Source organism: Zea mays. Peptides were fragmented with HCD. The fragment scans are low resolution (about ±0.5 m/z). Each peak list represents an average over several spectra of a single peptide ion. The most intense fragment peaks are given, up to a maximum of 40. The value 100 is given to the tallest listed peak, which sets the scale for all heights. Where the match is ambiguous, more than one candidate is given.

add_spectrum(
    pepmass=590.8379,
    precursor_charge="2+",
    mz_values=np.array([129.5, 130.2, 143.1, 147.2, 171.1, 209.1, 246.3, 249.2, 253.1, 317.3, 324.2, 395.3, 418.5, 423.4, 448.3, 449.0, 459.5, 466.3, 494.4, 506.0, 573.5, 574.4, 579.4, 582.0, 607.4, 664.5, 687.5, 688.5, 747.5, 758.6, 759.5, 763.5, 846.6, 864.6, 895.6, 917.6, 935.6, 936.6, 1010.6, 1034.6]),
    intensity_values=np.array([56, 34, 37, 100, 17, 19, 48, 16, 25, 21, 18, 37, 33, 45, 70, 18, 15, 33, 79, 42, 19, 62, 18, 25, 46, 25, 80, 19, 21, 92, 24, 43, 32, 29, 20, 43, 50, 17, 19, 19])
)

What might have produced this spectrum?
GLDHAIGVTAVK (99%)

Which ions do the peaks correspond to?
y1-NH3: 130.2
a2: 143.1
y1: 147.2
b2: 171.1
y2: 246.3
y3: 317.3
a4: 395.3
y4: 418.5
b4: 423.4
y9²⁺: 448.3
a5: 466.3
b5: 494.4
y10²⁺: 506.0
y6: 574.4
a6: 579.4
precursor-H2O²⁺: 582.0
b6: 607.4
b7: 664.5
y7: 687.5
y7 M+1: 688.5
y8: 758.6
y8 M+1: 759.5
b8: 763.5
b9-H2O: 846.6
b9: 864.6
y9: 895.6
b10-H2O: 917.6
b10: 935.6
b10 M+1: 936.6
y10: 1010.6
b11: 1034.6

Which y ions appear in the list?
y1, y2, y3, y4, y6, y7, y8, y9 and y10.